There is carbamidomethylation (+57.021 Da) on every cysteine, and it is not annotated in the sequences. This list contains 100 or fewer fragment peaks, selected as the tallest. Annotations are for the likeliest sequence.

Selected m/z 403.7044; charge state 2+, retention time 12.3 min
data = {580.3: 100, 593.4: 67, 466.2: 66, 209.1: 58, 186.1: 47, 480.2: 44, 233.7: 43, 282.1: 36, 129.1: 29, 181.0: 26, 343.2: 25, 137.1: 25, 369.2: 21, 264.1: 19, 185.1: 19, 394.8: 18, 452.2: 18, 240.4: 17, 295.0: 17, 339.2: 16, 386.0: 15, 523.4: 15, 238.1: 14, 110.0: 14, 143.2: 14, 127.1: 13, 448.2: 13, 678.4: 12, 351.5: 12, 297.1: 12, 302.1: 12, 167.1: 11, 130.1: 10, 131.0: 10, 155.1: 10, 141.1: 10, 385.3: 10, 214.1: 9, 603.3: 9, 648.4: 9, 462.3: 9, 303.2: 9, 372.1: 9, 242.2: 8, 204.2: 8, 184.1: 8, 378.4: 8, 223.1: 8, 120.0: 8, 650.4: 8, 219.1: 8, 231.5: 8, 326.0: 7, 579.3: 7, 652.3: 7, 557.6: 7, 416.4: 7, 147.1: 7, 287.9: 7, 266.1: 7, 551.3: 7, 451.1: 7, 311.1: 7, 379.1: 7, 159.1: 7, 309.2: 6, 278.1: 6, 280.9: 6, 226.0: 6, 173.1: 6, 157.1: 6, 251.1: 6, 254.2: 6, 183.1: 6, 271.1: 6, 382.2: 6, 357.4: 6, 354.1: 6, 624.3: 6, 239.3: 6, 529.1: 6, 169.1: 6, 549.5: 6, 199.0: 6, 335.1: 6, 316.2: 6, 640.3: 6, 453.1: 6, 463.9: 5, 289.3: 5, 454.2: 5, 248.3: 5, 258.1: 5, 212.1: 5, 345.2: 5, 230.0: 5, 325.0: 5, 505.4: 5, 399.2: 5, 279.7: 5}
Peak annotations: 185.1 (y1), 282.1 (y2), 369.2 (y3), 466.2 (y4), 233.7 (y4²⁺), 523.4 (y5), 580.3 (y6), 339.2 (y7²⁺), 167.1 (y1-H2O), 209.1 (b2-H2O), 266.1 (b3-H2O), 199.0 (a2), 394.8 (p-H2O²⁺)
Shortlist:
  EPGGPSPR(+10)	99%
Modified residues: a heavy SILAC label on R8
Intensity explained: 31%
Bond coverage: 7 of 7
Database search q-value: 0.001
From protein: Phosphoribosylformylglycinamidine synthase (PFAS, O15067)
Species: Homo sapiens
Observed mass: 805.394 Da

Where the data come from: Source species: Homo sapiens. The sample: strain: HEK293 Flp-In T-REx; material: whole cell lysate; medium: SILAC DMEM high glucose with 10% dialyzed FBS; time: 72 h after siRNA transfection; silac mix: TRABD siRNA versus non-targeting siRNA. The proteins underwent trypsin digestion. The instrument in this experiment was Orbitrap Ascend; ions were fragmented by HCD. Expect fragment mass errors of up to 0.5 m/z.